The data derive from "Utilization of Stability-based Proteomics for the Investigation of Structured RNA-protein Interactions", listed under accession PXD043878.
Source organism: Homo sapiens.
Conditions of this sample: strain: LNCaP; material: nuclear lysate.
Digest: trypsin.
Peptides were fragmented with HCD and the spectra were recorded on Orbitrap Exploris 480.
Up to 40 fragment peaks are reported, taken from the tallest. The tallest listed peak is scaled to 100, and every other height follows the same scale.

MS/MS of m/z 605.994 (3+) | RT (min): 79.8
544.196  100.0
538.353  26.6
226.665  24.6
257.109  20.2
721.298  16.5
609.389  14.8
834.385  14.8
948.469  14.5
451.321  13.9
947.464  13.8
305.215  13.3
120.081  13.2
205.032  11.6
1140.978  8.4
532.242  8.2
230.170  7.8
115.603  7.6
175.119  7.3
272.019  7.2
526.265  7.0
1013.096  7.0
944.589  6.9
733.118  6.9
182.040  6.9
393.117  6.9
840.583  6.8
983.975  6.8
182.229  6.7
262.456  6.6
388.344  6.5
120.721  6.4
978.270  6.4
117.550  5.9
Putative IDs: {"(ac)-MDFREILM(ox)IASK(tmtpro)": 0.99}
PTMs: acetylation on the N-terminus, oxidation on M8 and a TMTpro tag on K12
Formula: C74[13C]7H135N17[15N]2O23S2
Intensity explained: 32%
Precursor neutral mass: 1814.960 Da
Order taken from the database: M1-E5, M8-I9
Ion assignments:
544.196  100.0 "?"
538.353  26.6 "y2"
226.665  24.6 "?"
257.109  20.2 "?"
721.298  16.5 "b5"
609.389  14.8 "y3"
834.385  14.8 "b6"
948.469  14.5 "b7+i"
451.321  13.9 "y1"
947.464  13.8 "b7"
305.215  13.3 "cleaved tag"
120.081  13.2 "imm(F)"
205.032  11.6 "?"
1140.978  8.4 "?"
532.242  8.2 "?"
230.170  7.8 "?"
115.603  7.6 "?"
175.119  7.3 "?"
272.019  7.2 "?"
526.265  7.0 "?"
1013.096  7.0 "?"
944.589  6.9 "?"
733.118  6.9 "?"
182.040  6.9 "?"
393.117  6.9 "?"
840.583  6.8 "?"
983.975  6.8 "?"
182.229  6.7 "?"
262.456  6.6 "?"
388.344  6.5 "?"
120.721  6.4 "?"
978.270  6.4 "?"
117.550  5.9 "?"